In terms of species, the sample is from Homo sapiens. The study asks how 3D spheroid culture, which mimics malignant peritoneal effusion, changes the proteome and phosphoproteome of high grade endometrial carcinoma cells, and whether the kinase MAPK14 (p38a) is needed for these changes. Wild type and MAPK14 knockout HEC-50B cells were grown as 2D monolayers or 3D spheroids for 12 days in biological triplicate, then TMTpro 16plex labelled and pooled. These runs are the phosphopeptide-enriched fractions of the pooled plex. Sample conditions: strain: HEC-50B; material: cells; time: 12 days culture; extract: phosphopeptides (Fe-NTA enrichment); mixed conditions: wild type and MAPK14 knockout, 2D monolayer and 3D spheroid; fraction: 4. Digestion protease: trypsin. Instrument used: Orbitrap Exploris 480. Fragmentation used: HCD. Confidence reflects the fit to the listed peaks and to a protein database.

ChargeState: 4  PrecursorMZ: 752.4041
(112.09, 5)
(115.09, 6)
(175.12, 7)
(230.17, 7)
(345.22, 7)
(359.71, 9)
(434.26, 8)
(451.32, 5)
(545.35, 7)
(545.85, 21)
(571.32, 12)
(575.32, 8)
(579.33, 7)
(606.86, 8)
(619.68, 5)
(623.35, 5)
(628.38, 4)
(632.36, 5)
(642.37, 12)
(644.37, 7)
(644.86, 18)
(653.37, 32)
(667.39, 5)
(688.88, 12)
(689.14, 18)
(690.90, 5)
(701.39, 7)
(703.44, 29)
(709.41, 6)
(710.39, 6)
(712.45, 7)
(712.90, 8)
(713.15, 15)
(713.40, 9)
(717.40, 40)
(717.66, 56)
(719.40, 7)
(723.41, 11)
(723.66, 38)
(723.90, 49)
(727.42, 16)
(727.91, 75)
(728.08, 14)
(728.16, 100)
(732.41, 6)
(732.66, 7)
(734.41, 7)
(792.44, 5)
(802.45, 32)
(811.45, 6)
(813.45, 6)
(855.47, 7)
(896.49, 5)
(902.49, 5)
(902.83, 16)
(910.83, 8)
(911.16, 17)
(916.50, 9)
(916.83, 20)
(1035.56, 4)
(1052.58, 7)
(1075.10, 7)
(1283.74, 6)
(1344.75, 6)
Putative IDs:
1. [TMTpro]-EAGRPGVLQAPPGS[Phospho]PRPLDRPEGLR - 90%
Calculated monoisotopic mass: 3005.5885 Da
Matched intensity: 44%
Protein's organism: Homo sapiens
Labelled peaks: p-H3PO4++++ isotope at 728.16 | p-H3PO4++++ at 727.91 | b14-H3PO4++ at 802.45 | y11++ at 653.37 | y11-NH3++ at 644.86 | y6 at 727.42 | y5 at 571.32 | b10++ at 642.37 | b4++ at 359.71 | b9++ at 606.86 | b1 at 434.26 | y1 at 175.12 | int. PRPLD at 579.33 | y11-H2O++ at 644.37 | y9 at 1052.58 | b4-NH3 at 701.39 | y3 at 345.22 | b6-NH3 at 855.47 | y15-H3PO4++ at 813.45 | b10 at 1283.74 | y6-H2O at 709.41 | y6-NH3 at 710.39 | b11++ at 690.90 | immonium R-NH3 at 112.09 | y9-NH3 at 1035.56